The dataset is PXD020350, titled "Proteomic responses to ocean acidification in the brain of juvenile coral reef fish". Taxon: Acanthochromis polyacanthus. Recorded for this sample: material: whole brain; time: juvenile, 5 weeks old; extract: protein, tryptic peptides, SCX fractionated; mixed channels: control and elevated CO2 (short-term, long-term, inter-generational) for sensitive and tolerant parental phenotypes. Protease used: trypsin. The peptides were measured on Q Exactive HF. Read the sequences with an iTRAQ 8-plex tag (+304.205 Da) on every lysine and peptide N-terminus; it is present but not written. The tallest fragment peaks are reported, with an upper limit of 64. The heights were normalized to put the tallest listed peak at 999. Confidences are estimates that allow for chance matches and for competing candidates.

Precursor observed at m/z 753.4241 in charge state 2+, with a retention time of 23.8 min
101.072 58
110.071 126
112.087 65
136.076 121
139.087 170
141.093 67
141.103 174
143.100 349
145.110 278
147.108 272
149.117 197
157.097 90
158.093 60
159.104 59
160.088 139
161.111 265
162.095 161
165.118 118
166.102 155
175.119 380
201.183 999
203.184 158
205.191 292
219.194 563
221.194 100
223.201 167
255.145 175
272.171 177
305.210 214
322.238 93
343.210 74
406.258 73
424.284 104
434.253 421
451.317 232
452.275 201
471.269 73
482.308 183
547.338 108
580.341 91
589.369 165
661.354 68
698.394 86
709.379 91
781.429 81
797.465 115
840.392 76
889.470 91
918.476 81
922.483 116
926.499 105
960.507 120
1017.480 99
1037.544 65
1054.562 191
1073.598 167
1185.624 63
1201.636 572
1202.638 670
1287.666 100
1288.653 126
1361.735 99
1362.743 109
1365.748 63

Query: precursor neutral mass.
Using (m/z − 1.00728) × 2, the mass is 1504.834 Da.

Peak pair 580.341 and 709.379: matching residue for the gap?
That is a gap of 129.038, so it matches glutamate (E) (residue mass 129.043).

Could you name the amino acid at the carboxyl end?
R = arginine.

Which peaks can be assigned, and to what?
175.119 y1 +R, 272.171 y2 +P, 343.210 y3 +A, 471.269 y4 +Q, 698.394 y6 +NI, 797.465 y7 +V, 926.499 y8 +E, 1054.562 y9 +Q, 452.275 b1 +F, 580.341 b2 +Q, 709.379 b3 +E, 922.483 b5 +VN, 158.093 y1-NH3, 255.145 y2-NH3, 1037.544 y9-NH3, 424.284 a1, 101.072 imm Q, 112.087 imm R-NH3, 305.210 cleaved tag

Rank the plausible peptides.
FQEVNIQAPR
Assignment confidence: very high

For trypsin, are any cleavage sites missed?
Missed sites: 0.

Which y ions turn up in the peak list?
y1, y2, y3, y4, y6, y7, y8 and y9.